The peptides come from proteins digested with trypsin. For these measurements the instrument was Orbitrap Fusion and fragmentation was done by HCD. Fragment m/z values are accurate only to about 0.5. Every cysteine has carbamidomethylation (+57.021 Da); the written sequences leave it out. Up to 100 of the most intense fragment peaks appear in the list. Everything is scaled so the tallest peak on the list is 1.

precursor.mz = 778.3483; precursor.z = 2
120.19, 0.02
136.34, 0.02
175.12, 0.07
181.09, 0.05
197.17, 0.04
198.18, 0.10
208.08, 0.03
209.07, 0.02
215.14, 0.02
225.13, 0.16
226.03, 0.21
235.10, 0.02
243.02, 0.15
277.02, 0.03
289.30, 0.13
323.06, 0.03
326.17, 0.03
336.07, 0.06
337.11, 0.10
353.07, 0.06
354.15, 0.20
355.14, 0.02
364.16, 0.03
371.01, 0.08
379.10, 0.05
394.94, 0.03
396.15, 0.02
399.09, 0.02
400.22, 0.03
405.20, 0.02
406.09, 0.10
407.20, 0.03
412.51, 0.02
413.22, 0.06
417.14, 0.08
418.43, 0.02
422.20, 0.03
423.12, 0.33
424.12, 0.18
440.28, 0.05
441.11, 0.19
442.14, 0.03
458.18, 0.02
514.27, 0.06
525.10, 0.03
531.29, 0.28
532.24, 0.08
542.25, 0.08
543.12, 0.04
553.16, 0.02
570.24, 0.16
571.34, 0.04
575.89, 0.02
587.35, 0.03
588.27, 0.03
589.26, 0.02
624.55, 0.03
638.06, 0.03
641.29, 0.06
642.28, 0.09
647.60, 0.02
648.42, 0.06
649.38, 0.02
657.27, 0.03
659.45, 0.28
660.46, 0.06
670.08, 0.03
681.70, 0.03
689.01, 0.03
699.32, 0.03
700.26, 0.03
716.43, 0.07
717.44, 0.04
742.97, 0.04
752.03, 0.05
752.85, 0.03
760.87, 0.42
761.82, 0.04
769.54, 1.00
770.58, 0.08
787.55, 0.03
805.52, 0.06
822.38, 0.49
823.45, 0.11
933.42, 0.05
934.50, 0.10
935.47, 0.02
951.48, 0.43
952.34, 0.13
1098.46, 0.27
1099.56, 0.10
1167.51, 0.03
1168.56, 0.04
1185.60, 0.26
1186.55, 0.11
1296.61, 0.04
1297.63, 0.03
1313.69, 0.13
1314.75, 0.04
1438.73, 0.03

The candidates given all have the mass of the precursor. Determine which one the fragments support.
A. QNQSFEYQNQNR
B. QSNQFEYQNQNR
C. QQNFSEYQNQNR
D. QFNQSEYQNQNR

Best fit: A
Count the b and y ions that match: 14 for A, 9 for B, 9 for C and 7 for D.

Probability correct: 0.99
What each peak is:
mz,ion
175.12,y1+
289.30,y2+
417.14,y3+
531.29,y4+
659.45,y5+
822.38,y6+
951.48,y7+
1098.46,y8+
1185.60,y9+
1313.69,y10+
243.02,b2+
458.18,b4+
400.22,y3-NH3+
514.27,y4-NH3+
641.29,y5-H2O+
642.28,y5-NH3+
933.42,y7-H2O+
934.50,y7-NH3+
1167.51,y9-H2O+
1168.56,y9-NH3+
1296.61,y10-NH3+
225.13,b2-H2O+
226.03,b2-NH3+
353.07,b3-H2O+
354.15,b3-NH3+
440.28,b4-H2O+
441.11,b4-NH3+
587.35,b5-H2O+
588.27,b5-NH3+
716.43,b6-H2O+
215.14,a2+
769.54,precursor-H2O++
120.19,immonium F
355.14,b3-NH3+ isotope
442.14,b4-NH3+ isotope
532.24,y4+ isotope
660.46,y5+ isotope
823.45,y6+ isotope
935.47,y7-NH3+ isotope
952.34,y7+ isotope
1099.56,y8+ isotope
1186.55,y9+ isotope
1297.63,y10-NH3+ isotope
1314.75,y10+ isotope